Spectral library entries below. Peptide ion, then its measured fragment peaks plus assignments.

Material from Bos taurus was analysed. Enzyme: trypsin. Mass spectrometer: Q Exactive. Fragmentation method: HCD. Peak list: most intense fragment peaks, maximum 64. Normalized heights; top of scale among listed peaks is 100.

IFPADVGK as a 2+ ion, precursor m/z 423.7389
[
143.118 (I=25)
147.113 (I=55) y_1
157.134 (I=10)
169.098 (I=15)
171.113 (I=10)
175.119 (I=29)
183.150 (I=12)
185.165 (I=15)
187.145 (I=9)
199.181 (I=10)
201.123 (I=22)
204.134 (I=11) y_2
216.069 (I=57)
223.156 (I=17)
226.119 (I=22)
233.096 (I=64)
233.165 (I=48) a_2
234.145 (I=31)
244.130 (I=15)
249.098 (I=9)
249.124 (I=11)
251.150 (I=53)
261.090 (I=16)
261.158 (I=31) b_2
282.181 (I=13)
284.123 (I=19)
293.664 (I=33) y_6^2+
303.204 (I=10) y_3
303.978 (I=14)
307.699 (I=9)
318.206 (I=20)
333.214 (I=19)
355.196 (I=13)
361.199 (I=69)
362.198 (I=13)
366.708 (I=43)
374.241 (I=15)
379.209 (I=39)
383.192 (I=13)
385.255 (I=11)
392.751 (I=10)
401.287 (I=33)
446.297 (I=12)
489.271 (I=10) y_5
492.292 (I=31)
499.262 (I=23)
503.286 (I=13)
516.316 (I=21)
531.294 (I=11)
565.796 (I=13)
570.303 (I=12)
571.319 (I=17)
586.319 (I=59) y_6
587.351 (I=81)
601.317 (I=10)
614.382 (I=11)
617.352 (I=14)
628.309 (I=10)
634.356 (I=9)
635.369 (I=41)
732.414 (I=12)
748.366 (I=100)
757.348 (I=18)
811.447 (I=10)
]
Chance of being right: 98%

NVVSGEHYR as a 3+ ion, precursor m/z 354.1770
[
146.619 (I=4)
147.112 (I=7)
158.092 (I=6) y_1-17
169.097 (I=5)
175.119 (I=28) y_1
186.123 (I=17) a_2
195.089 (I=5)
197.127 (I=5)
215.138 (I=13)
215.680 (I=9)
215.706 (I=52)
217.079 (I=4)
222.124 (I=5)
238.126 (I=6) y_3^2+
239.113 (I=8)
244.137 (I=12)
258.097 (I=6)
267.000 (I=9)
268.141 (I=9)
268.977 (I=10)
274.187 (I=20)
275.124 (I=14)
285.010 (I=100)
287.176 (I=15)
301.130 (I=21)
302.137 (I=5)
303.975 (I=14)
338.184 (I=6) y_2
339.038 (I=6)
341.853 (I=6)
342.826 (I=8)
344.688 (I=5)
345.181 (I=6)
347.526 (I=6)
363.186 (I=6)
373.081 (I=8)
374.672 (I=31) y_6^2+
391.702 (I=7)
400.209 (I=4)
402.179 (I=7)
403.174 (I=5)
404.183 (I=12)
408.718 (I=10)
432.257 (I=7)
433.259 (I=9)
443.231 (I=4)
445.192 (I=5)
449.222 (I=4)
464.237 (I=11)
473.242 (I=33)
474.260 (I=13)
475.243 (I=5) y_3
512.760 (I=5)
521.276 (I=8)
588.313 (I=11)
617.317 (I=5)
661.302 (I=7) y_5
748.334 (I=17) y_6
933.052 (I=5)
]
Chance of being right: 99%

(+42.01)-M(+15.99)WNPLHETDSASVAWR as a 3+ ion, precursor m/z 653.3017
[
147.113 (I=39)
159.092 (I=56) imm. W
175.119 (I=16) y_1
190.053 (I=42) b_1
195.077 (I=36)
199.181 (I=11)
212.103 (I=16)
213.087 (I=11)
215.712 (I=100)
223.156 (I=16)
227.176 (I=16)
230.114 (I=96)
240.098 (I=17)
245.128 (I=11)
251.151 (I=32)
262.139 (I=20)
275.082 (I=16)
294.182 (I=14)
301.129 (I=16)
303.991 (I=28)
332.090 (I=11)
353.181 (I=11)
355.071 (I=12)
359.156 (I=41)
364.235 (I=12)
391.234 (I=70)
404.124 (I=13)
405.122 (I=12)
432.237 (I=24) y_3
531.304 (I=14) y_4
554.245 (I=21)
618.335 (I=27) y_5
625.282 (I=15)
629.796 (I=15) y_11^2+
644.339 (I=25)
644.829 (I=20)
675.347 (I=21)
719.414 (I=30)
720.418 (I=55)
721.412 (I=28)
726.349 (I=14) y_13-17^2+
734.865 (I=30) y_13^2+
743.415 (I=11)
760.445 (I=12)
761.434 (I=15)
765.340 (I=11)
776.405 (I=14) y_7
788.425 (I=28)
789.429 (I=32)
832.503 (I=16)
833.496 (I=56)
884.924 (I=17) y_15^2+
901.513 (I=11)
902.516 (I=20)
946.584 (I=34)
947.576 (I=34)
1031.567 (I=19)
1055.562 (I=17)
1056.582 (I=16)
1057.603 (I=16)
1074.631 (I=14)
1075.619 (I=73)
1076.623 (I=80)
1121.516 (I=16) y_10
]
Chance of being right: 99%

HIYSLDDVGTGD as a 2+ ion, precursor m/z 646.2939
[
147.113 (I=13)
159.076 (I=19)
169.134 (I=12)
173.129 (I=12)
175.119 (I=10)
183.113 (I=6)
187.108 (I=7)
189.086 (I=6)
191.067 (I=11) y_2
199.180 (I=100)
200.140 (I=11)
201.123 (I=12)
213.159 (I=6)
215.138 (I=6)
217.081 (I=9)
223.155 (I=13) a_2
227.175 (I=33)
228.132 (I=6)
243.134 (I=8)
244.166 (I=8)
251.150 (I=14) b_2
274.104 (I=6) y_3-18
282.181 (I=24)
292.128 (I=6)
300.191 (I=12)
303.967 (I=6)
304.007 (I=7)
331.125 (I=20) y_4-18
356.218 (I=6)
440.730 (I=11)
448.202 (I=18) y_5
480.254 (I=9)
546.756 (I=29)
561.284 (I=13)
586.333 (I=9)
588.312 (I=6)
636.842 (I=7)
708.319 (I=11)
716.372 (I=6)
729.347 (I=6) b_6
734.360 (I=11)
752.360 (I=9)
774.434 (I=9)
807.395 (I=16)
844.389 (I=29) b_7
863.437 (I=7)
872.436 (I=7)
880.455 (I=60)
888.429 (I=14)
889.445 (I=6)
896.390 (I=11)
936.436 (I=15)
943.455 (I=11) b_8
944.446 (I=6)
983.467 (I=6)
995.451 (I=9)
1000.473 (I=8) b_9
1001.479 (I=32)
1002.512 (I=16)
1047.467 (I=9)
1048.485 (I=6)
1063.555 (I=7)
1065.478 (I=60)
1178.560 (I=9)
]
Chance of being right: 99%

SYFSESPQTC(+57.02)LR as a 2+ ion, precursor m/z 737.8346
[
147.112 (I=9)
158.092 (I=4) y_1-17
175.119 (I=22) y_1
186.088 (I=4)
199.107 (I=4)
202.082 (I=5)
203.118 (I=3)
207.112 (I=3)
223.107 (I=26) a_2
225.098 (I=4)
227.102 (I=5)
230.077 (I=25)
235.107 (I=6)
243.109 (I=11)
251.102 (I=23) b_2
263.102 (I=6)
301.126 (I=4)
303.985 (I=10)
304.161 (I=9)
313.114 (I=4)
322.672 (I=4)
323.100 (I=5)
340.127 (I=5)
358.135 (I=30)
368.157 (I=4)
377.145 (I=16)
398.171 (I=4) b_3
403.161 (I=4)
417.140 (I=4)
435.202 (I=14)
442.174 (I=4)
460.183 (I=22)
470.167 (I=3)
477.209 (I=8)
488.176 (I=7)
505.202 (I=9)
543.217 (I=7)
549.282 (I=4) y_4
559.204 (I=3)
564.244 (I=20)
644.336 (I=9)
679.270 (I=28)
689.282 (I=4)
720.328 (I=4)
774.390 (I=36) y_6
807.395 (I=6)
822.280 (I=5)
839.301 (I=93)
841.294 (I=12)
861.425 (I=26) y_7
927.938 (I=7)
970.342 (I=100)
970.567 (I=5)
990.475 (I=9) y_8
993.455 (I=5)
1077.497 (I=26) y_9
1079.492 (I=4)
1117.412 (I=47)
1119.402 (I=11)
1174.579 (I=3)
1224.572 (I=10) y_10
1225.557 (I=9)
1232.434 (I=24)
1346.477 (I=3)
]
Chance of being right: 99%